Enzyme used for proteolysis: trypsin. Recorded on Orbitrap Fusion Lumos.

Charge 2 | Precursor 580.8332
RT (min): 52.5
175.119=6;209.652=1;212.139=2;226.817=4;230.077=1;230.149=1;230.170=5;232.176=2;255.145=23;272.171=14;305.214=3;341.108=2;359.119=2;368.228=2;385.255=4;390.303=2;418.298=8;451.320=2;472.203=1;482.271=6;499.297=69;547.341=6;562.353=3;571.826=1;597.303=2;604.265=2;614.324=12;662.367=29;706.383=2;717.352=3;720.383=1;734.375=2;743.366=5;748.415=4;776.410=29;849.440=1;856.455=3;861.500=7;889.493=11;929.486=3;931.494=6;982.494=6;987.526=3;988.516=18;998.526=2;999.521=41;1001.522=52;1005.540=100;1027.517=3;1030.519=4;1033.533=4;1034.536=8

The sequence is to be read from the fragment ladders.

The precursor appears at m/z 580.8332 with charge 2+; its neutral mass is 1159.652 Da.

The y ladder begins at 19.018 (water plus a proton) and is read from the C-terminus:
y1 175.119: +156.101 = R
y2 272.171: +97.052 = P
y3 385.255: +113.084 = L/I
y4 499.297: +114.042 = N
y5 614.324: +115.027 = D
y6 743.366: +129.042 = E
Spacing between the final y ion and MH+: 417.29 = L/I with the terminal +304.21

b series (read from the N-terminus; start 1.007, a proton):
b1 418.298: +417.291 = L/I with the terminal +304.21
b2 547.341: +129.043 = E
b3 662.367: +115.026 = D
b4 776.410: +114.043 = N
b5 889.493: +113.083 = L/I
Gap between the last b ion and the whole peptide (MH+, less water): 253.16 = a gap that fits P + R (order open)

So the match is (+304.21)-LEDNLPR, and its mass works out to 1159.652 Da. The mass differences alone cannot distinguish L from I.

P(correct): 99%
What each peak is: y4 499.297; b4 776.410; b3 662.367; y2-NH3 255.145; y2 272.171; y5 614.324; b5 889.493; b1 418.298; a5 861.500; y4-NH3 482.271; b2 547.341; y1 175.119; y6 743.366; y3 385.255; a4 748.415; whole tag 305.214; int. EDN 359.119; a1 390.303; y3-NH3 368.228; int. EDN-H2O 341.108; y5-NH3 597.303; parent-H2O++ 571.826; int. EDNL 472.203; int. DN 230.077